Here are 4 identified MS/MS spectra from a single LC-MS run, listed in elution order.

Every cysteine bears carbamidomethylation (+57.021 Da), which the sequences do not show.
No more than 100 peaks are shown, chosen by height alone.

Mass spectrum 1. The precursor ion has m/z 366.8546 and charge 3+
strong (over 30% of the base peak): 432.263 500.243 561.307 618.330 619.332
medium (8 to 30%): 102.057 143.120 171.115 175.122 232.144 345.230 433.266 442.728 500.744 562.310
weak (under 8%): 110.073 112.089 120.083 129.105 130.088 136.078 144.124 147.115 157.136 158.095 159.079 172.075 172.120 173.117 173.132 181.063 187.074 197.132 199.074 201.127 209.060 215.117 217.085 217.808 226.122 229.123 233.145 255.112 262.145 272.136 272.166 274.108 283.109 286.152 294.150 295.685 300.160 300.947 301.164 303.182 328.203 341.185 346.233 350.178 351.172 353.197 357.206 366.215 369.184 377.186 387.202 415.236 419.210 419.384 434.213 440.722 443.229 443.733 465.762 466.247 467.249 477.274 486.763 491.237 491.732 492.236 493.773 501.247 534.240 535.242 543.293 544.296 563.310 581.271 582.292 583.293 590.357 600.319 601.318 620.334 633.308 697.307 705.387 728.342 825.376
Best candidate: VDRFDYQR (confidence 99%)
Calculated mass: 1097.5254 Da
Error: +15.1 ppm
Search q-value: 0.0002
Protein match: DNA ligase (ligA, A0A1D2LXL3)
Interpreted peaks:
- y1, 175.122
- y2, 303.182
- y3, 466.247
- y4, 581.271
- y5, 728.342
- y6²⁺, 442.728
- y7²⁺, 500.243
- b5, 633.308
- y1-NH3, 158.095
- y2-NH3, 286.152
- y6-NH3²⁺, 434.213
- y7-H2O²⁺, 491.237
- y7-NH3²⁺, 491.732
- b3-H2O, 353.197
- int(DRF), 419.210
- int(DRFD), 534.240
- immonium R-NH3, 112.089
- immonium F, 120.083
- immonium Y, 136.078
- y6²⁺ 13C, 443.229
- y6²⁺ 13C2, 443.733
- y3 13C, 467.249
- y7-NH3²⁺ 13C, 492.236
- y7²⁺ 13C, 500.744
- y7²⁺ 13C2, 501.247
- int(DRFD) 13C, 535.242
Probable co-eluting peptide: LGESIGR (2+), giving b2 171.115, y2 232.144, b3 300.160, y3 345.230, y4 432.263, y5 561.307, y6 618.330

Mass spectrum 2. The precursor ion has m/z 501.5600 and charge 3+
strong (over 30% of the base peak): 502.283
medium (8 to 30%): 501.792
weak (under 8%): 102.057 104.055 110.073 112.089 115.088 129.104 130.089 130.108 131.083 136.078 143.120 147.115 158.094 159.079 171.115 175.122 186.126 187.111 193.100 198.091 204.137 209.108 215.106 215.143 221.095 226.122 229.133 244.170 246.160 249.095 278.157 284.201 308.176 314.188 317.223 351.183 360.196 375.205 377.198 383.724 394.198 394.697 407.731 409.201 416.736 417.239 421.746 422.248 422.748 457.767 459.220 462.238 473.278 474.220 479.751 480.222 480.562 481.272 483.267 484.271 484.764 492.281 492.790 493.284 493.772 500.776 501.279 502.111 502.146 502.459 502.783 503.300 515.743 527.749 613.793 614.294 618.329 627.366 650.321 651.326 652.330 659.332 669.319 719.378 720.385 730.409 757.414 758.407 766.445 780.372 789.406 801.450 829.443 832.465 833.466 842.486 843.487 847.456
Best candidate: M(+15.99)ETAHHEIEMMK (confidence 90%)
Calculated mass: 1501.6364 Da
Error: +14.5 ppm
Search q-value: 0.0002
Protein match: Guanylate kinase (gmk, A0A1D2LYA5)
Interpreted peaks:
- y1, 147.115
- y2, 278.157
- y3, 409.201
- y5, 651.326
- y6, 780.372
- y7²⁺, 459.220
- y8²⁺, 527.749
- y10²⁺, 613.793
- y1-H2O, 129.104
- y1-NH3, 130.089
- y11-H2O²⁺, 669.319
- b8-H2O²⁺, 474.220
- a2, 249.095
- precursor-CH4SO³⁺, 480.222
- immonium E, 102.057
- immonium M, 104.055
- immonium H, 110.073
- y1-H2O 13C, 130.108
- precursor-CH4SO³⁺ 13C, 480.562
- y10²⁺ 13C, 614.294
- y5 13C, 652.330

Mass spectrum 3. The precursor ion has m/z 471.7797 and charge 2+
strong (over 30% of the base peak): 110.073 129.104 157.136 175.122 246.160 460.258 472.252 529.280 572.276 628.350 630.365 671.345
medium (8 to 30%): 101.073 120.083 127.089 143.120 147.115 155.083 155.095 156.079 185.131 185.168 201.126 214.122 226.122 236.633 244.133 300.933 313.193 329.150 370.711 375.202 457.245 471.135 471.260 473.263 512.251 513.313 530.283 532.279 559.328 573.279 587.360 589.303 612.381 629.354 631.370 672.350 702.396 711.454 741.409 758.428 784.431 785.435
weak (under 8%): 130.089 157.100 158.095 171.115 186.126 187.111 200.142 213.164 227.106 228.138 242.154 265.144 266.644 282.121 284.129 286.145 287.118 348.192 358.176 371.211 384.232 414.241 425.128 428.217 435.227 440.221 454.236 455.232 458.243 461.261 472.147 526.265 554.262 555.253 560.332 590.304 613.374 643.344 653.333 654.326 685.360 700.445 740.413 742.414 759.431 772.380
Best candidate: ALQAVGLDR (confidence 99%)
Calculated mass: 941.5294 Da
Error: +16.3 ppm
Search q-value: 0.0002
Interpreted peaks:
- y1, 175.122
- y4, 460.258
- y5, 559.328
- y6, 630.365
- y7, 758.428
- b2, 185.131
- b3, 313.193
- b4, 384.232
- y1-NH3, 158.095
- y7-H2O, 740.413
- y7-H2O²⁺, 370.711
- a2, 157.136
- int(AVG), 228.138
- int(GLD), 286.145
- immonium Q, 101.073
- y7-H2O²⁺ 13C, 371.211
- y4 13C, 461.261
- y5 13C, 560.332
- y6 13C, 631.370
- y7 13C, 759.431
Probable co-eluting peptide: DKNVDVIVGPEAR (3+), giving b2 244.133, y2 246.160, b3 358.176, y3 375.202, b4 457.245, y5 529.280, b5 572.276, y6 628.350, b6 671.345, b7 784.431

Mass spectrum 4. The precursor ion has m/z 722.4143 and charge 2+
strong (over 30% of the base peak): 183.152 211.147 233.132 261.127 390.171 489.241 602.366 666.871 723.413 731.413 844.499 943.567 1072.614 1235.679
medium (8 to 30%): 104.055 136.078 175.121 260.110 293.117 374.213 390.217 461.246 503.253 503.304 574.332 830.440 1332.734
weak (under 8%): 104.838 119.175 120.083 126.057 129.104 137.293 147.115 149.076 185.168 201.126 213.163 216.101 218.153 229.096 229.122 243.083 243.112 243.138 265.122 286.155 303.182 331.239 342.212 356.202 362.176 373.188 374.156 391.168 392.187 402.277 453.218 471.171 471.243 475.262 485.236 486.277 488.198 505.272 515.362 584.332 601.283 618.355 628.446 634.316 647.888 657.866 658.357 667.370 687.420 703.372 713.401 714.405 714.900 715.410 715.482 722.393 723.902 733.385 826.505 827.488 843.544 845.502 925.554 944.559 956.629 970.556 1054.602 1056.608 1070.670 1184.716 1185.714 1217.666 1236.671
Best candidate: MQNNIQSILALAK (confidence 90%)
Calculated mass: 1442.7915 Da
Error: +15.6 ppm
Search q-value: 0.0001
Protein match: Uncharacterized protein (BTBSAS_50128, A0A1D2KK11)
Interpreted peaks:
- y1, 147.115
- y2, 218.153
- y3, 331.239
- y4, 402.277
- y5, 515.362
- y6, 628.446
- y7, 715.482
- y8, 843.544
- y9, 956.629
- y10, 1070.670
- y11, 1184.716
- b2, 260.110
- b3, 374.156
- b4, 488.198
- b5, 601.283
- y1-H2O, 129.104
- y2-NH3, 201.126
- y12-H2O²⁺, 647.888
- b2-NH3, 243.083
- b4-NH3, 471.171
- precursor-H2O²⁺, 713.401
- immonium M, 104.055
- y11 13C, 1185.714
Probable co-eluting peptide: IPYEVLEVISQR (2+), giving y1 175.121, b2 211.147, y2 303.182, b3 374.213, y3 390.217, y4 503.304, y5 602.366, b6 715.410, y6 731.413, y7 844.499, y8 943.567, b9 1056.608, y9 1072.614, y10 1235.679, y11 1332.734

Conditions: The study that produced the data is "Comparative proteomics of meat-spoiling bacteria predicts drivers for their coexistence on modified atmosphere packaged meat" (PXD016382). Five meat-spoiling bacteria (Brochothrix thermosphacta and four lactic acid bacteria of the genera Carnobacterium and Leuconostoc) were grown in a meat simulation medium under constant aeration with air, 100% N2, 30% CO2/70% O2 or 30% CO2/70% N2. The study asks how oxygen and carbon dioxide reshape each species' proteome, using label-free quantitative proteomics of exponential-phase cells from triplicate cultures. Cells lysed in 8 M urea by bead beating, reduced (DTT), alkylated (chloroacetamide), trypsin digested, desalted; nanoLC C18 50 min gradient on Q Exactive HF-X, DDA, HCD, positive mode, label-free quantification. Recorded for this sample: material: bacterial cells; medium: meat simulation medium; time: exponential growth phase. Digestion: trypsin. Setup: Q Exactive HF-X, HCD.